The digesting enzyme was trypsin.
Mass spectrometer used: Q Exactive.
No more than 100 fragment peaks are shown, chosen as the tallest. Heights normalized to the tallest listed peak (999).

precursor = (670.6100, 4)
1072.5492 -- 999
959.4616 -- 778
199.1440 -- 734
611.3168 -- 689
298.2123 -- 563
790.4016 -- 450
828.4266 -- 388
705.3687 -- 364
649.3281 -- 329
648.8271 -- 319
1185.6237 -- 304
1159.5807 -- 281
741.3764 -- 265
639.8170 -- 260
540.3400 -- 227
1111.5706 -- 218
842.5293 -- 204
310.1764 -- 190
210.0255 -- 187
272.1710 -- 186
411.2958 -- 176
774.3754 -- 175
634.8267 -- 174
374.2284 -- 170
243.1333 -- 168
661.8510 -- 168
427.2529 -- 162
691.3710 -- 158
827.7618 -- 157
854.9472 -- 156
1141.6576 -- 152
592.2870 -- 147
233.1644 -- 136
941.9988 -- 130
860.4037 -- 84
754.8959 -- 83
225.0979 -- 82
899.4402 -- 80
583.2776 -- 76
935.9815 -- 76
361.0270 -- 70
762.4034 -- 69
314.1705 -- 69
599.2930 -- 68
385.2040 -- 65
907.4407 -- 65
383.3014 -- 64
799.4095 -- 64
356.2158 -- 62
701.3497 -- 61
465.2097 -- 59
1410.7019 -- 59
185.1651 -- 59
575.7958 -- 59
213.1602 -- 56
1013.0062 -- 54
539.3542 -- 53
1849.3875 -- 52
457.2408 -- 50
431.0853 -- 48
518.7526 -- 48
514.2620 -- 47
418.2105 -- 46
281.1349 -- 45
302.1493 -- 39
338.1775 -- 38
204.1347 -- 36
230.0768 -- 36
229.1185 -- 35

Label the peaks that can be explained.
y9 = 1072.5492, y8 = 959.4616, b2 = 199.1440, y5 = 611.3168, y12 2+ = 705.3687, y10 = 1185.6237, y2 = 310.1764, y6 = 774.3754, y11 2+ = 661.8510, y23 3+ = 827.7618, y17 2+ = 941.9988, y13 2+ = 754.8959, int(YPGF) = 465.2097, y3 = 457.2408, y4 = 514.2620, int(PGF) = 302.1493

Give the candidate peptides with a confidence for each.
1) VVLFGGSHGGFLVSHLIGQYPGFYK	0.99

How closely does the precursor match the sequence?
Error +3.7 ppm vs. calculated m/z 670.6075.

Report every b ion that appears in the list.
b2.